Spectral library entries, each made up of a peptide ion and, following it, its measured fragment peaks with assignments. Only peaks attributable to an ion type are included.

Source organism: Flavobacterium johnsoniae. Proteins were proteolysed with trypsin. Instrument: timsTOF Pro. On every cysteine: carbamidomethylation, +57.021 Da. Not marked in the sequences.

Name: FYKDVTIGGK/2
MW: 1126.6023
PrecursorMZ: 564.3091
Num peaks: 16
261.16 2 y3
283.15 9 a2
374.24 5 y4
407.19 2 int YKD
439.23 1 b3
475.29 8 y5
554.26 3 b4
557.33 5 y6-NH3
574.36 7 y6
671.37 4 y7-H2O
689.38 49 y7
754.38 5 b6
800.46 13 y8-NH3
817.47 78 y8
849.46 1 b7-H2O
1127.61 100 prec
How sure: confident, 99%